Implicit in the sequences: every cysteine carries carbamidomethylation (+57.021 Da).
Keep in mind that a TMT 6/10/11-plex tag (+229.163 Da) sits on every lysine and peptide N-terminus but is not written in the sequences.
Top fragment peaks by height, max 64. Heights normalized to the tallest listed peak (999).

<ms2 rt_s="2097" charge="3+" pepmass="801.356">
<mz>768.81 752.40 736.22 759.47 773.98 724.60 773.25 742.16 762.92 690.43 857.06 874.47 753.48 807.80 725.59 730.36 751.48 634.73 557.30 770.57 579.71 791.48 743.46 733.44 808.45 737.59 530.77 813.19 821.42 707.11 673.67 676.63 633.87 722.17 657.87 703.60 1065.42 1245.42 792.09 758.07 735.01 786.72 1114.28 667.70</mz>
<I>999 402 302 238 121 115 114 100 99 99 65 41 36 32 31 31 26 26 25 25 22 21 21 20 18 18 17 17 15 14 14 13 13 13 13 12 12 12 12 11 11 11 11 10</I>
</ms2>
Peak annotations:
mz,ion
579.71,y10++
773.25,y14++
857.06,y15++
690.43,b5
743.46,b19+++
807.80,y15-H3PO4++
759.47,b6-H3PO4
742.16,b14-H3PO4++
768.81,precursor-H3PO4+++
Top candidate: GSNSDS[Phospho]PPGHPAPAPS[Phospho]PERR - 0.95
Mods: phosphorylation on S6 and phosphorylation on S16; Molecular formula: C91[13C]4H151N30[15N]O38P2; Monoisotopic mass: 2401.0416 Da; Explained intensity: 52%; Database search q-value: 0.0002; Precursor neutral mass: 2401.046 Da; Order not shown by the fragments: G1-D5, P7-H10, P11-R19

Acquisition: Derived from Mus musculus. Conditions of this sample: material: striatum; treatment: L-DOPA; extract: phosphopeptide enrichment (Fe-NTA). Enzyme: trypsin. The measurements used Orbitrap Fusion as the mass spectrometer and CID for fragmentation. Expect fragment mass errors of up to 0.5 m/z.